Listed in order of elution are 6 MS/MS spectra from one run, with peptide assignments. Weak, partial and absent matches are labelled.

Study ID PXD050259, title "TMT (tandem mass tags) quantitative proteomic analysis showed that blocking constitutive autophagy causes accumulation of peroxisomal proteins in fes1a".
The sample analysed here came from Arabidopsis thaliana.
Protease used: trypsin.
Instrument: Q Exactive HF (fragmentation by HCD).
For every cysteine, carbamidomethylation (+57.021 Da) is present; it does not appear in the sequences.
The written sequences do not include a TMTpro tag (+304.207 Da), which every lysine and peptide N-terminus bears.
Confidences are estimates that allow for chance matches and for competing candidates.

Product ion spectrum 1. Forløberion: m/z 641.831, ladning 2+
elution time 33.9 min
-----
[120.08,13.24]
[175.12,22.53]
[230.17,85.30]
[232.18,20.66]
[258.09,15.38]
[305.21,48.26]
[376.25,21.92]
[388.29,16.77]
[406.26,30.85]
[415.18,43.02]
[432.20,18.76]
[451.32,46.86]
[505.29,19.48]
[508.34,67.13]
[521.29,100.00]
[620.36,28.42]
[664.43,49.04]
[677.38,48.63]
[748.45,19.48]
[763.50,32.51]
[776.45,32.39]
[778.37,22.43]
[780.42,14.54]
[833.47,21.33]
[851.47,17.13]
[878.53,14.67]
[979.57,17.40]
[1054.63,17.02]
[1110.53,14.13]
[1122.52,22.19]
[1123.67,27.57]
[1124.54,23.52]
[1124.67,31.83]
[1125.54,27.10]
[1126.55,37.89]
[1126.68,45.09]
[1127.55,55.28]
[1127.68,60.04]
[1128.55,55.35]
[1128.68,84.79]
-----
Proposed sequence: AEFQAPCR
Reliability: 90%
Modifications: only the fixed ones
Calculated monoisotopic mass: 1281.6460 Da
Precursor neutral mass: 1281.647 Da
Interpreted peaks: imm. F (120.08), y1 (175.12), intact tag (305.21), b1 (376.25), y3-17 (415.18), y3 (432.20), b2 (505.29), y6 (778.37), b4 (780.42)
Probably mixed in: TDVGVGK [z=2] - y1 (451.32), y2 (508.34), b2 (521.29), b3 (620.36), y4 (664.43), b4 (677.38), y5 (763.50), b5 (776.45), b6 (833.47), y6 (878.53)

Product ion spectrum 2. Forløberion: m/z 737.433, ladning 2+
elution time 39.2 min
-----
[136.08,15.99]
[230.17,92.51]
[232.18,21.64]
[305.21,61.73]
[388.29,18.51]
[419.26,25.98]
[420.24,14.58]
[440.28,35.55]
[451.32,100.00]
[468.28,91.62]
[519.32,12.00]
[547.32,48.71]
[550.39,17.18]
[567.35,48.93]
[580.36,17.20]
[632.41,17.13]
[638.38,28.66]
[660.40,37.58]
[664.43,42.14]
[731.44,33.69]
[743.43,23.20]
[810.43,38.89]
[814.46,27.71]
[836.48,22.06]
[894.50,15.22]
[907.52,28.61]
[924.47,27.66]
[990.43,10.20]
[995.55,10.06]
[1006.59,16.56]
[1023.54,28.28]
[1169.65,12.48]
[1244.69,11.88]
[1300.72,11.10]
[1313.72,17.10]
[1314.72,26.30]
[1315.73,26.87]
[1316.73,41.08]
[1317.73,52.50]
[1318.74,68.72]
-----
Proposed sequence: YVAGDNVK
Reliability: 99%
Modifications: only the fixed ones
Calculated monoisotopic mass: 1472.8484 Da
Taxon: Arabidopsis thaliana
Precursor neutral mass: 1472.851 Da
Interpreted peaks: imm. Y (136.08), intact tag (305.21), a1 (440.28), y1 (451.32), b1 (468.28), y2 (550.39), b2 (567.35), b3 (638.38), y3 (664.43), b5 (810.43), y5 (836.48), y6 (907.52), b6 (924.47), a7 (995.55), y7 (1006.59), b7 (1023.54)

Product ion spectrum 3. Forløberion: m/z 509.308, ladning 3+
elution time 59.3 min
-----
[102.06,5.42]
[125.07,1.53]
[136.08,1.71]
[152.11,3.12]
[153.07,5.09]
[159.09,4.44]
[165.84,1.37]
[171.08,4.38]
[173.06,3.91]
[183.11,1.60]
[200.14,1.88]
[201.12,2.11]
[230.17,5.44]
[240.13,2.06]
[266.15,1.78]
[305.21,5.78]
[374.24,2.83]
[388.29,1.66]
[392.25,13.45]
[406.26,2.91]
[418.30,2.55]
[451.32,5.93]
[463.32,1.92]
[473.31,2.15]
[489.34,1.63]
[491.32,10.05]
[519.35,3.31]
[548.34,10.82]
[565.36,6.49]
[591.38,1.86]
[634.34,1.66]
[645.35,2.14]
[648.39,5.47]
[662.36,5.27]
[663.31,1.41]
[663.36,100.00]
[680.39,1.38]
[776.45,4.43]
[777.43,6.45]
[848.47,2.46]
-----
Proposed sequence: TLEEALNK
Reliability: 99%
Modifications: only the fixed ones
Calculated monoisotopic mass: 1524.9009 Da
Precursor neutral mass: 1524.902 Da
Interpreted peaks: imm. E (102.06), intact tag (305.21), b1 (406.26), y1 (451.32), b2 (519.35), y2-17 (548.34), y2 (565.36), b3 (648.39), b4 (777.43), b5 (848.47)

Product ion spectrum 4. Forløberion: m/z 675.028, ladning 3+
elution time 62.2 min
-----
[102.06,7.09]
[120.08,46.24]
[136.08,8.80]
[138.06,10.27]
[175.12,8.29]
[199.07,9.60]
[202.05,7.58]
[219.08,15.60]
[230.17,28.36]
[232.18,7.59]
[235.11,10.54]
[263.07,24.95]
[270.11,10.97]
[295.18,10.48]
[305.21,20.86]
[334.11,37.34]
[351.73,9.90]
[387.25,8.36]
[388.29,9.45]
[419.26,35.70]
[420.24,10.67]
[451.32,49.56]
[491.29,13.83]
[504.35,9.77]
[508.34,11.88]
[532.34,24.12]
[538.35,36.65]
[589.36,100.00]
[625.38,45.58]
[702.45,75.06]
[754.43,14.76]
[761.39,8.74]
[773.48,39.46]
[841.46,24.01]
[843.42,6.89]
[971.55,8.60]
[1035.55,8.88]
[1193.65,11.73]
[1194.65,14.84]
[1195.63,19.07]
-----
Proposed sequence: NIGIAM[Oxidation]DFSESSK
Reliability: 99%
Modifications: oxidation on M6
Calculated monoisotopic mass: 2022.0589 Da
Precursor neutral mass: 2022.062 Da
Interpreted peaks: imm. E (102.06), imm. F (120.08), internal AM[Oxidation] (219.08), internal FS (235.11), internal M[Oxidation]D (263.07), intact tag (305.21), internal AM[Oxidation]D (334.11), b1 (419.26), y1 (451.32), a2 (504.35), b2 (532.34), y2 (538.35), b3 (589.36), y3 (625.38), b4 (702.45), y4 (754.43), b5 (773.48), y5 (841.46), b7-64 (971.55), b7 (1035.55)

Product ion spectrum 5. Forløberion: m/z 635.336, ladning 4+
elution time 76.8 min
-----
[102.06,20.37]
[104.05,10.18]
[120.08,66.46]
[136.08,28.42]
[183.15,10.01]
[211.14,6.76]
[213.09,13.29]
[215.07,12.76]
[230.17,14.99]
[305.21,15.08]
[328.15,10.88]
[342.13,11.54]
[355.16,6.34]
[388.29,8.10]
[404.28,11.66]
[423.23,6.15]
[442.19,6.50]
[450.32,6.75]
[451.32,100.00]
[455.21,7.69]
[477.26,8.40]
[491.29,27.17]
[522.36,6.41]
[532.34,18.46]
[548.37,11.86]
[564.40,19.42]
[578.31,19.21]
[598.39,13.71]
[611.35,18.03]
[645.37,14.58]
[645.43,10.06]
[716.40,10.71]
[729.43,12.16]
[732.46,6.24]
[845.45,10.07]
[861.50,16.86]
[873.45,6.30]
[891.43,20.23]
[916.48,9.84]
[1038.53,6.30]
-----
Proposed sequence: GDTPSEFVLGYPDEYIK
Reliability: 90%
Modifications: only the fixed ones
Calculated monoisotopic mass: 2537.3187 Da
Precursor neutral mass: 2537.315 Da
Interpreted peaks: imm. E (102.06), imm. F (120.08), imm. Y (136.08), internal PD (213.09), intact tag (305.21), internal PDE (342.13), y1 (451.32), b2 (477.26), y2 (564.40), b3 (578.31), b6 (891.43)

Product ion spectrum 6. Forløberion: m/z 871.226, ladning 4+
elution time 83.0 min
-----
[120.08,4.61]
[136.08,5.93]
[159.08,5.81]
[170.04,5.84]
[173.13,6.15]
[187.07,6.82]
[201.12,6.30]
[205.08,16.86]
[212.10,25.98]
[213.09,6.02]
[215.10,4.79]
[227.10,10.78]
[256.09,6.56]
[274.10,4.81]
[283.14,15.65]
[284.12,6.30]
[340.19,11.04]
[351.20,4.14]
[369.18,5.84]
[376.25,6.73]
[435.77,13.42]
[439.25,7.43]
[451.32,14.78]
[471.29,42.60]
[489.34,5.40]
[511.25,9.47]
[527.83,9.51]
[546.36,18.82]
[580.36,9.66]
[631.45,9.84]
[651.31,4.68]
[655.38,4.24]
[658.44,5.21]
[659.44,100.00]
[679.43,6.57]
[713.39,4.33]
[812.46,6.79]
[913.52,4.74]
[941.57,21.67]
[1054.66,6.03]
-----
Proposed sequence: ALGLPNAIDGTLVGNLSPELVLAAADSAETVDA
Reliability: 60%
Precursor neutral mass: 3480.875 Da
Interpreted peaks: y2-18 (187.07), y2 (205.08), internal DGT-18 (256.09), internal DGT (274.10), internal PNA (283.14), internal PEL (340.19), b1 (376.25), internal PELV (439.25), b2 (489.34), internal PNAID (511.25), b3 (546.36), a4 (631.45), b4 (659.44), b7 (941.57), b8 (1054.66)